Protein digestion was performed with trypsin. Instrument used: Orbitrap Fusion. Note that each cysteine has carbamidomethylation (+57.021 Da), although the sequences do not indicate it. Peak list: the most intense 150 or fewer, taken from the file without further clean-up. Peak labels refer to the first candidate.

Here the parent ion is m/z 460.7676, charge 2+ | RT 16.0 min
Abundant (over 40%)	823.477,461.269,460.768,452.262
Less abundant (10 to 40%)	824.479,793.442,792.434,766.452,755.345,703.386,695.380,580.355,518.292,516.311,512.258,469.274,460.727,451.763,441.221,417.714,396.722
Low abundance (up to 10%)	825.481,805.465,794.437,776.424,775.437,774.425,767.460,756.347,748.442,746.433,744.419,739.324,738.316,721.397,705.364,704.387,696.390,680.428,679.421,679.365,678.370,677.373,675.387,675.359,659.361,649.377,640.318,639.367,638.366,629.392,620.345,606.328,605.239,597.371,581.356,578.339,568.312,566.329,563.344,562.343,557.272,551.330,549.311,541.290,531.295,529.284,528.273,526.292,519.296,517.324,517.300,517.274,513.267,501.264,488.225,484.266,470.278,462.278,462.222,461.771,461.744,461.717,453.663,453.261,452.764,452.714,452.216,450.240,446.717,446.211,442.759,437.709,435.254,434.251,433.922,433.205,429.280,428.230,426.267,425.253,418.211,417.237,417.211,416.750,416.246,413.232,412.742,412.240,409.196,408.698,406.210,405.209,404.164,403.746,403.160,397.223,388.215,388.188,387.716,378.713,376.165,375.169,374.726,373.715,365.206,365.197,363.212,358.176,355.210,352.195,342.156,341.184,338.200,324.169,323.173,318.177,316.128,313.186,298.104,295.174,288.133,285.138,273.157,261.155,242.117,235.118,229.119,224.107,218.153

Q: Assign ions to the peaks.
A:
| m/z | ion |
|---|---|
| 218.15 | y2 |
| 355.21 | y3 |
| 452.26 | y4 |
| 580.36 | y5 |
| 679.42 | y6 |
| 766.45 | y7 |
| 823.48 | y8 |
| 412.24 | y8++ |
| 242.12 | b3 |
| 341.18 | b4 |
| 469.27 | b5 |
| 566.33 | b6 |
| 703.39 | b7 |
| 352.20 | b7++ |
| 774.43 | b8 |
| 387.72 | b8++ |
| 434.25 | y4-H2O |
| 748.44 | y7-H2O |
| 374.73 | y7-H2O++ |
| 805.47 | y8-H2O |
| 323.17 | b4-H2O |
| 549.31 | b6-NH3 |
| 378.71 | b8-H2O++ |
| 313.19 | a4 |
| 746.43 | a8 |
| 451.76 | precursor-H2O++ |
| 460.77 | precursor++ |
| 363.21 | int. KPH |
| 388.22 | b8++ M+1 |
| 412.74 | y8++ M+1 |
| 435.25 | y4-H2O M+1 |
| 453.26 | y4 M+1 |
| 461.27 | precursor++ M+1 |
| 461.77 | precursor++ M+2 |
| 470.28 | b5 M+1 |
| 581.36 | y5 M+1 |
| 680.43 | y6 M+1 |
| 704.39 | b7 M+1 |
| 767.46 | y7 M+1 |
| 824.48 | y8 M+1 |
| 825.48 | y8 M+2 |

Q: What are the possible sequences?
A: {"PGSVKPHAK": "99%"}

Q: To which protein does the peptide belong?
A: Elongation factor Tu (tuf, A0A2D0AI04, Flavobacterium columnare), residues 297 to 305 (shared; other genes: 3).

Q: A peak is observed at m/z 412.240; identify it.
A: m/z: 412.240 | Ion: y8++ | Description: the last 8 residues (GSVKPHAK), charge 2+

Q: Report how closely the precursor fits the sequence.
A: The mass error is -3.6 ppm, as the calculated m/z is 460.7693.